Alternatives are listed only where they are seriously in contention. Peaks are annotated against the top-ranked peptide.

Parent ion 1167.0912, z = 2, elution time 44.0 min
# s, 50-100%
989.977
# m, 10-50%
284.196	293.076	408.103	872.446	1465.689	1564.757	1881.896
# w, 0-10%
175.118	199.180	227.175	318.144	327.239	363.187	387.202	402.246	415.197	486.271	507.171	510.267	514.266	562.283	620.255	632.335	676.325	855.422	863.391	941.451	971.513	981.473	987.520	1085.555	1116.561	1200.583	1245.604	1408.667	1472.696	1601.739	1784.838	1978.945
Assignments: y1 = 175.118 | a2 = 199.180 | b2 = 227.175 | b3 = 284.196 | PGY internal = 318.144 | y3 = 402.246 | PPGY internal = 415.197 | y4-NH3 = 514.266 | y5 = 632.335 | y17 2+ = 941.451 | y9 = 987.520 | y18 2+ = 989.977 | y10 = 1116.561 | y11 = 1245.604 | y12 = 1408.667 | y13 = 1465.689 | y14 = 1564.757 | y16 = 1784.838 | y17 = 1881.896 | y18 = 1978.945
Ranking:
1. LIGAPPGYVGYEEGGQLTEQVR	confident
Mods: none
Calculated mass: 2332.1699 Da
Matched intensity: 62%

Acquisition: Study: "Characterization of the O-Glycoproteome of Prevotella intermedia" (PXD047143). Sampled organism(s): Prevotella intermedia ATCC 25611 = DSM 20706. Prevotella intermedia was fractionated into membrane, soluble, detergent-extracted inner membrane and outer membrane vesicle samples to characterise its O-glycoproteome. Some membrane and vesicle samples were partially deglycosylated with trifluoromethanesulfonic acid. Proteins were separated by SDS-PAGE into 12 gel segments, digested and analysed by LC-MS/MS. Experimental condition: strain: ATCC 25611. Proteins were digested with trypsin. Acquired on Orbitrap Fusion Lumos.